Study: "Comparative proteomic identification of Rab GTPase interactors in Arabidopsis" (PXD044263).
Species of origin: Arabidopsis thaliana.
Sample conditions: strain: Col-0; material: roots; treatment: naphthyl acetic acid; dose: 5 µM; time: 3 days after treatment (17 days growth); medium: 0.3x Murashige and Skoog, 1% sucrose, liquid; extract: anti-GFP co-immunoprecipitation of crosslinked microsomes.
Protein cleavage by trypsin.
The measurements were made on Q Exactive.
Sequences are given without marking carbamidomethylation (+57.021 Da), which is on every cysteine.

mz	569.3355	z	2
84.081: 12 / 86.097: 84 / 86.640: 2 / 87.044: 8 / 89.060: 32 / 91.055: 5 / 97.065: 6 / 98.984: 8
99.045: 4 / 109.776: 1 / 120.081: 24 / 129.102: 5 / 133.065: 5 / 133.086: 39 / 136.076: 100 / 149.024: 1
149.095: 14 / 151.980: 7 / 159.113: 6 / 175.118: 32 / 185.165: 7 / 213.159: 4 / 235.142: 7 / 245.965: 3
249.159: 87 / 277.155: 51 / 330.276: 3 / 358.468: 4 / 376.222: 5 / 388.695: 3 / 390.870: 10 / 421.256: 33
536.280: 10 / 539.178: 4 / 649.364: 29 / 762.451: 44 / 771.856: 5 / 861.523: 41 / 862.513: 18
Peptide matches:
1) LYVLLDFVR: high
Calculated mass: 1136.6594 Da; Explained intensity: 72%; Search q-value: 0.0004; Neutral mass: 1136.656 Da
Peak identities: Imm-L/I (86.097), Imm-F (120.081), Imm-Y (136.076), y_1 (175.118), int(VL-CO) (185.165), int(VL) (213.159), a_2 (249.159), b_2 (277.155), b_3 (376.222), y_3 (421.256), y_4 (536.280), y_5 (649.364), y_6 (762.451), y_7 (861.523)